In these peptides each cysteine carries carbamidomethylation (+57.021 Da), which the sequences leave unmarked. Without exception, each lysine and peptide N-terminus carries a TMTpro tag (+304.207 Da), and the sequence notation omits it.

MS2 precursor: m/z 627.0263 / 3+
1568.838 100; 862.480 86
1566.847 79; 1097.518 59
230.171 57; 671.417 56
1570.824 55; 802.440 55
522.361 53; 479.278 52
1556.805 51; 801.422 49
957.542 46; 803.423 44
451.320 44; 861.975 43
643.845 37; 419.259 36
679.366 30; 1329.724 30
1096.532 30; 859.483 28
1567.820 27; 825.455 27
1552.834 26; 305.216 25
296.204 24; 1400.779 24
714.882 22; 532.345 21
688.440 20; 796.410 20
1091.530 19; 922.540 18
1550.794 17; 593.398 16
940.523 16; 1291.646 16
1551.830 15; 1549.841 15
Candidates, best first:
  NLRPGDSQNAAK	firm, 99%
Chemical formula: C67[13C]14H137N21[15N]4O25 | Calculated mass: 1878.0569 Da | Explained intensity: 35% | Backbone bonds with an ion: 7 of 11 | From protein: Immunity-related GTPase family Q protein (Irgq, Q8VIM9) | Organism: Mus musculus | Observed mass: 1878.057 Da | Order not fixed by the main ion series: P4-D6, S7-N9
Fragment assignments: 305.216 -> cleaved tag | 419.259 -> b1 | 451.320 -> y1 | 479.278 -> b6(2+) | 522.361 -> y2 | 532.345 -> b2 | 593.398 -> y3 | 643.845 -> b9(2+) | 671.417 -> b3-NH3 | 679.366 -> b10(2+) | 688.440 -> b3 | 714.882 -> b11(2+) | 922.540 -> y6 | 940.523 -> b6-NH3 | 957.542 -> b6 | 1329.724 -> y10-H2O

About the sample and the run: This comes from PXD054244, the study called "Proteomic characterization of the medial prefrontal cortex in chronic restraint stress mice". Organism: Mus musculus. Digestion: trypsin. Spectra from Orbitrap Fusion Lumos.